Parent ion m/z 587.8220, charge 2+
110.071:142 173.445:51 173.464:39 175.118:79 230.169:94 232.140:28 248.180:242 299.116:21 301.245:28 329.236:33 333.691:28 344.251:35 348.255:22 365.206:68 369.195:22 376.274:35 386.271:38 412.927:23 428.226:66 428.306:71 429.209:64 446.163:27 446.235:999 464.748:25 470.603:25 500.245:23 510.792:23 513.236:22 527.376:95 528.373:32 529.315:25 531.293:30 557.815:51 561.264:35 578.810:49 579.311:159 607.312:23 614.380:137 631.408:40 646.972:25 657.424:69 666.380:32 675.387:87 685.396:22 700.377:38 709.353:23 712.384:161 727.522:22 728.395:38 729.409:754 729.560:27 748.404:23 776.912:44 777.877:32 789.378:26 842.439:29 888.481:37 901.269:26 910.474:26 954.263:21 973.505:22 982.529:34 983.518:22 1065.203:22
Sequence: (+229.16)-RLDDPSSR
P(correct): 70%
Explained peaks:
* 175.12 = y1
* 230.17 = cleaved tag
* 365.21 = b4++
* 386.27 = b1
* 428.23 = y4-H2O
* 429.21 = y4-NH3
* 446.24 = y4
* 561.26 = y5
* 578.81 = p-H2O++
* 579.31 = p-NH3++
* 614.38 = b3
* 712.38 = b4-NH3
* 729.41 = b4
* 789.38 = y7
* 982.53 = b7-H2O

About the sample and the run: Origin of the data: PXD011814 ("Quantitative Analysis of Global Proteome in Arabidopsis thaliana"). The analysed material came from Arabidopsis thaliana. Sample conditions: material: seedling. The proteins had been digested by trypsin. MS instrument: Q Exactive | fragmentation: HCD.